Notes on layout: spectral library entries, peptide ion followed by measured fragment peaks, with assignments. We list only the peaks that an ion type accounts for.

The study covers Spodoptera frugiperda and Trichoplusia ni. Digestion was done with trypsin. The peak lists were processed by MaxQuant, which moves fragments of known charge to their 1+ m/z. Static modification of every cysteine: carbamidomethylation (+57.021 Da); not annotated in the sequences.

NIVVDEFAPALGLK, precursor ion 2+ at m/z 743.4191
> 120.081:100 [immonium F]
> 129.102:34 [y1-H2O]
> 130.086:19 [y1-NH3]
> 141.102:74 [internal AP-CO]
> 147.113:49 [y1]
> 169.097:84 [internal AP]
> 171.149:81 [internal VV-CO]
> 185.165:19 [internal IV-CO]
> 187.108:10 [internal VD-CO]
> 199.144:36 [internal VV]
> 200.139:999 [a2]
> 213.160:18 [internal IV]
> 215.103:20 [internal VD]
> 228.134:623 [b2]
> 240.135:16 [internal APA]
> 245.076:47 [internal DE]
> 260.197:19 [y2]
> 282.182:66 [internal PAL]
> 299.208:24 [a3]
> 309.192:22 [b3-H2O]
> 310.177:19 [b3-NH3]
> 314.170:29 [internal VVD]
> 317.218:114 [y3]
> 327.203:302 [b3]
> 339.202:83 [internal PALG]
> 344.145:26 [internal VDE]
> 387.203:11 [internal FAPA]
> 392.145:55 [internal DEF]
> 430.302:100 [y4]
> 443.213:13 [internal VVDE]
> 452.287:58 [internal PALGL]
> 463.180:48 [internal DEFA]
> 491.215:15 [internal VDEF]
> 501.342:18 [y5]
> 598.392:480 [y6]
> 669.429:137 [y7]
> 816.498:93 [y8]
> 927.529:19 [y9-H2O]
> 945.539:62 [y9]
> 1060.567:169 [y10]
> 1159.635:134 [y11]
> 1258.705:83 [y12]
How sure: 0.99